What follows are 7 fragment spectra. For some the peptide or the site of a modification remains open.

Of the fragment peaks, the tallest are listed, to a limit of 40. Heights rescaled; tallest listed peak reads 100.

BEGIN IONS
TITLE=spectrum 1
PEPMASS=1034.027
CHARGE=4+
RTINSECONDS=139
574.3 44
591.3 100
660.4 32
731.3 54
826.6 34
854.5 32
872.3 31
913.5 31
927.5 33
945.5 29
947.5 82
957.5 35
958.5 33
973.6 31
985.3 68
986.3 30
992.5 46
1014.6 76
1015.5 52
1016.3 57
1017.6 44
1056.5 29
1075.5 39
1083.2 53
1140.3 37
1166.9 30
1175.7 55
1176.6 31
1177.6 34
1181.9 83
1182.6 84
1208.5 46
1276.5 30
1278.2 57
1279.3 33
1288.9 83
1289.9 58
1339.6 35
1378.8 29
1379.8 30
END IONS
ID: SYLNIPAIISAAEITGAVAIHPGYGFLSENANFAEQVER
Probability: 90%
Competing matches: none close
PTMs: none
Calculated monoisotopic mass: 4132.0906 Da
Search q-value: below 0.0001
Peaks accounted for:
  591.3 b5
  660.4 y5
  731.3 y6
  992.5 y8
  1014.6 y18^2+
  1083.2 y19^2+
  1177.6 y10
  1288.9 y24^2+
  1339.6 y25^2+

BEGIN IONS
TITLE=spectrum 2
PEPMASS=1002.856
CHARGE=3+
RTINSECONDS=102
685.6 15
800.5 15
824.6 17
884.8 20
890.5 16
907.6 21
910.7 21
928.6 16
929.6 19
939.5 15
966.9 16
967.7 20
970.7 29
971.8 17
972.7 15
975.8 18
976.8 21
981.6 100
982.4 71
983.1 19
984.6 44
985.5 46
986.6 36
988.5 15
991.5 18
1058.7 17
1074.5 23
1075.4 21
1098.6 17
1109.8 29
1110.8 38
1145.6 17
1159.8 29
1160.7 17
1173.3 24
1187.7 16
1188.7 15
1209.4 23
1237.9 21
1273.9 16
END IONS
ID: YQELKDIIAILGM[Oxidation]DELSEEDKLVVAR
Probability: 90%
Competing matches: none close
PTMs: oxidation on M13
Calculated monoisotopic mass: 3005.5631 Da
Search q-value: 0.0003
Peaks accounted for:
  685.6 y6
  800.5 y7
  890.5 b7
  910.7 y16^2+
  929.6 y8
  985.5 b8-18
  986.6 b8-18 M+1
  1058.7 y9
  1074.5 b9
  1145.6 y10
  1173.3 y21^2+
  1187.7 b10
  1188.7 b10 M+1

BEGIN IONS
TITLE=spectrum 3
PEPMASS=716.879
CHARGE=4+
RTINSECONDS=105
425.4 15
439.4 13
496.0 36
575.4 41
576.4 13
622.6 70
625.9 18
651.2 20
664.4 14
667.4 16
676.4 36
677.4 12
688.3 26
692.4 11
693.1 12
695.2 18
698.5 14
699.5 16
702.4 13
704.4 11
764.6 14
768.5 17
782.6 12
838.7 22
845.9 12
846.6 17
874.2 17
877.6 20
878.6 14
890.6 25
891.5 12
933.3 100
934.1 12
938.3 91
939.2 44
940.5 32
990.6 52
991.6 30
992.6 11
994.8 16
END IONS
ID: LNVPENPIIPFIEGDGIGVDVTPAM[Oxidation]LK
Probability: 85%
Competing matches: none close
PTMs: oxidation on M25
Calculated monoisotopic mass: 2863.5041 Da
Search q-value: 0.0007
Peaks accounted for:
  575.4 y5
  576.4 y5 M+1
  667.4 b6
  676.4 y6
  677.4 y6 M+1
  695.2 y14^2+
  764.6 b7
  877.6 b8
  878.6 b8 M+1
  890.6 y8
  891.5 y8 M+1
  938.3 y18^2+
  990.6 b9
  991.6 b9 M+1
  994.8 y19^2+

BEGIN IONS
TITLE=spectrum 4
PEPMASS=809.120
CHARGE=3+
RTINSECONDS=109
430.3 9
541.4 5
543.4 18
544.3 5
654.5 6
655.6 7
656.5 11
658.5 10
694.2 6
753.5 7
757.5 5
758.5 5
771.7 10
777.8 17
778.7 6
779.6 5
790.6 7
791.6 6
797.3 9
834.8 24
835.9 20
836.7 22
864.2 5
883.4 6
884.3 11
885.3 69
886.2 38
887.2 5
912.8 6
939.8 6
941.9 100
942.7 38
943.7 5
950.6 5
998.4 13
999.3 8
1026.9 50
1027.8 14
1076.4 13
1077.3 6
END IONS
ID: AGLWDSLLGEARAGSGILLLGSIR
Probability: 60%
Competing matches: none close
Peaks accounted for:
  543.4 b5
  544.3 b5 M+1
  658.5 y6
  753.5 y7-18
  771.7 y7 or b16^2+
  941.9 y9 or y19^2+

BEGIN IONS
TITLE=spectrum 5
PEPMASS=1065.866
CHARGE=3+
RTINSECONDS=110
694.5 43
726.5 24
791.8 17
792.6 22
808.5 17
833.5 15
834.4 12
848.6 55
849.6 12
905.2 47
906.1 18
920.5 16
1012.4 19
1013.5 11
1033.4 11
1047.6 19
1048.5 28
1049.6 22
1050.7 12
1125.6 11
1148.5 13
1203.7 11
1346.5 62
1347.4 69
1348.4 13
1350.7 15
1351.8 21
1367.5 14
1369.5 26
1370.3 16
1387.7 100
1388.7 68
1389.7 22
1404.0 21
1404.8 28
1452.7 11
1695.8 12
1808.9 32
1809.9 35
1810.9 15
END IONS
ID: VVFLPDYC[Carbamidomethyl]VSAAEMLIPAADISEQISTAGK
Probability: 90%
Competing matches: none close
PTMs: carbamidomethylation on C8
Calculated monoisotopic mass: 3194.5879 Da
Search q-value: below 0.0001
Peaks accounted for:
  694.5 y14^2+
  726.5 b13^2+
  833.5 y8
  848.6 b15^2+
  905.2 b16^2+
  920.5 y9
  1033.4 y10
  1148.5 y11
  1367.5 b25^2+
  1369.5 y26^2+
  1387.7 y14
  1388.7 y14 M+1
  1695.8 b15
  1808.9 b16
  1809.9 b16 M+1

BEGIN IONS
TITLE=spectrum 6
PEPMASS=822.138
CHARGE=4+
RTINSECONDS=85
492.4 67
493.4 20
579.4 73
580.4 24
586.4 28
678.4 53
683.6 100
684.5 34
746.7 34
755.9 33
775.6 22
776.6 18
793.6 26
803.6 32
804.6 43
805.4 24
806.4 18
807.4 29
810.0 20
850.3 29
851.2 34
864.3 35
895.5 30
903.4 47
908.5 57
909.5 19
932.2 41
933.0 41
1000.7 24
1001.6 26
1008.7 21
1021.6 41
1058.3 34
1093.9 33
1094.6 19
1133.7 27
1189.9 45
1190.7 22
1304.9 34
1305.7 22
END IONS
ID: GDGEQVAGGETVANWDPHTM[Oxidation]PVITEVSGFIR
Probability: 90%
Competing matches: none close
PTMs: oxidation on M20
Calculated monoisotopic mass: 3284.5408 Da
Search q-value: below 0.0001
Peaks accounted for:
  492.4 y4
  493.4 y4 M+1
  579.4 y5
  580.4 y5 M+1
  586.4 b6
  678.4 y6
  807.4 y7
  850.3 y15^2+
  908.5 y8
  909.5 y8 M+1
  1021.6 y9
  1058.3 y18^2+
  1093.9 y19^2+
  1189.9 b23^2+
  1304.9 b25^2+

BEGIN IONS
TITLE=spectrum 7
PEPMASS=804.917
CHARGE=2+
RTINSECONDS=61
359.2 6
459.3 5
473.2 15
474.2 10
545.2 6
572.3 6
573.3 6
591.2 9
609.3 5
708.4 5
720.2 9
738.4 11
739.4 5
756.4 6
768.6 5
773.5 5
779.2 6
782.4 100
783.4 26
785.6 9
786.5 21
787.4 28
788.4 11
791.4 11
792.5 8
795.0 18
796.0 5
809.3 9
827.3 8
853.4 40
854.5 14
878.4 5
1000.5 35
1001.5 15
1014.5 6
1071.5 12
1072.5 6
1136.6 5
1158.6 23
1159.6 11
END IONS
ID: YTSVSAFAPIVNPSR
Probability: 99%
Competing matches: none close
PTMs: none
Calculated monoisotopic mass: 1607.8308 Da
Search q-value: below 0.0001
Peaks accounted for:
  359.2 y3
  473.2 y4
  572.3 y5
  591.2 b6-18
  609.3 b6
  738.4 b7-18
  739.4 b7-18 M+1
  756.4 b7
  782.4 y7
  783.4 y7 M+1
  809.3 b8-18
  827.3 b8
  853.4 y8
  854.5 y8 M+1
  1000.5 y9
  1001.5 y9 M+1
  1071.5 y10
  1072.5 y10 M+1
  1136.6 b11
  1158.6 y11
  1159.6 y11 M+1

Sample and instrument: The sample was digested using trypsin. Data were collected on LTQ Orbitrap Velos. Fragments were measured at unit resolution, so match them within 0.5 m/z.